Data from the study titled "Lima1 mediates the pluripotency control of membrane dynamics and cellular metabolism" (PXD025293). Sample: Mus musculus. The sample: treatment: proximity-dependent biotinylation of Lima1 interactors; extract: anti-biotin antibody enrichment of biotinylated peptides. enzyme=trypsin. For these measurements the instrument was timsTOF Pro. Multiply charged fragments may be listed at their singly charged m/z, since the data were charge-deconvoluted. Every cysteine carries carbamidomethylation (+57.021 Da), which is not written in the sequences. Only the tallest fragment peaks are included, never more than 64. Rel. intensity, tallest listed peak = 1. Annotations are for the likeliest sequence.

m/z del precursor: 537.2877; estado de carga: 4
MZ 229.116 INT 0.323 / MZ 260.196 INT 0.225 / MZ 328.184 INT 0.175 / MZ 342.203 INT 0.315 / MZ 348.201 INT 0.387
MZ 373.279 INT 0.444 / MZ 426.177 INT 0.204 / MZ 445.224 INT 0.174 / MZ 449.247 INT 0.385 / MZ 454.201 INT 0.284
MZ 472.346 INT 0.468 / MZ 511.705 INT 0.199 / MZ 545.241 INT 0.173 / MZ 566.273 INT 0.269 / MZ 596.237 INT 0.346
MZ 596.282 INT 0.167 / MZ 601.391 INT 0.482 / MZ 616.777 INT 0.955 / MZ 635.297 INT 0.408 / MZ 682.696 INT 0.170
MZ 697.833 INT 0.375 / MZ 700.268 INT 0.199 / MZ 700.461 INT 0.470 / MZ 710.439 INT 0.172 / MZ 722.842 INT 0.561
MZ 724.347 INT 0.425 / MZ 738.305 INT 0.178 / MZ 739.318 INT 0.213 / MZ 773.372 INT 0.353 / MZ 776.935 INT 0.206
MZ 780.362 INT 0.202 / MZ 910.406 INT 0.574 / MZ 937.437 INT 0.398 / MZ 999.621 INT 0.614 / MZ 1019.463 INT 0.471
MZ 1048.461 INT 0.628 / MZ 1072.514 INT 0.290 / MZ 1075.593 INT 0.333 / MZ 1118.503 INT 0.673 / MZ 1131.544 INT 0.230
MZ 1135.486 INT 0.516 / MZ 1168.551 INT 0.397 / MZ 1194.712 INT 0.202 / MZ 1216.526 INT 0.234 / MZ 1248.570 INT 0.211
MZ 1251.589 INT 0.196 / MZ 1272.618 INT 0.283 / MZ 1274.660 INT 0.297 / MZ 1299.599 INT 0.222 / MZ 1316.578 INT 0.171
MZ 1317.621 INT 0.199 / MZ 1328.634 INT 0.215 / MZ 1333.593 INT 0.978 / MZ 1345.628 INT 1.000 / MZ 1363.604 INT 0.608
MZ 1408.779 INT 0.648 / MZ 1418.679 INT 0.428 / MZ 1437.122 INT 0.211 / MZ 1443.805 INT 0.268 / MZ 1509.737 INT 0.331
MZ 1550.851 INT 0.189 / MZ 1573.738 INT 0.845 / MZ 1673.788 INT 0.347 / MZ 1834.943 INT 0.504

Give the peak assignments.
y2 260.20 | y3 373.28 | y4 472.35 | y5 601.39 | y6 700.46 | y13 1408.78 | y15 1550.85 | y17 1834.94 | b4 449.25 | b5 596.28 | b13 1333.59 | b15(2+) 773.37 | b13-17 1316.58 | int VEV 328.18 | int IVE 342.20 | int PLH 348.20 | int PLHM[Oxidation]A 566.27

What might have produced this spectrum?
  TPLHM[Oxidation]AASEGHANIVEVLLK, near certain, 99%

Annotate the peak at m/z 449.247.
m/z 449.247 is b4: the first 4 residues (TPLH), charge 1+.

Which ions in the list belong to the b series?
b4, b5, b13 and b15.

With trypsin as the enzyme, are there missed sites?
No site was missed.